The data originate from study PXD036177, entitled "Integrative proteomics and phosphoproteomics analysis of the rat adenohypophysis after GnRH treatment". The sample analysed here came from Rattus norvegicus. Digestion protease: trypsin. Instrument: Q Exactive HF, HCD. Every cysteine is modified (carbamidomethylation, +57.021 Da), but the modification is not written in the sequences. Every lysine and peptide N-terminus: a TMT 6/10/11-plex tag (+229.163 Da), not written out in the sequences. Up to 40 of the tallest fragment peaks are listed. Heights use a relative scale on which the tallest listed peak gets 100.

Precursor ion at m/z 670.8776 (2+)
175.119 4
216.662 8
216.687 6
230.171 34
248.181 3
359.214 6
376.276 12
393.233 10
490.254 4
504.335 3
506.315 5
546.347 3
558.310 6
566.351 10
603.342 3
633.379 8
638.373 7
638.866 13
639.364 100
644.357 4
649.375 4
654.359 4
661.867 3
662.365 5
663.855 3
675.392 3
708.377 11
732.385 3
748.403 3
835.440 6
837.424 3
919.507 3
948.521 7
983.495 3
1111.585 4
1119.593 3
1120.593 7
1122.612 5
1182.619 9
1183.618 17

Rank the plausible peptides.
#1 YLSDEQK	99%

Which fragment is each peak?
y1 = 376.276, y2 = 504.335, y3 = 633.379, y4 = 748.403, y5 = 835.440, y6 = 948.521, b1 = 393.233, b2 = 506.315, b4 = 708.377, b5 = 837.424, precursor-H2O^2+ = 661.867, precursor-NH3^2+ = 662.365, tag ion = 230.171

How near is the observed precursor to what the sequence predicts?
The calculated m/z equals 670.8767; accordingly, the error equals +1.3 ppm.

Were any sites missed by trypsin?
No missed cleavages.

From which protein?
Eukaryotic translation initiation factor 4 gamma 1 (Eif4g1, D3ZU13), residues 1513 to 1519; number of other genes with the same peptide: 2.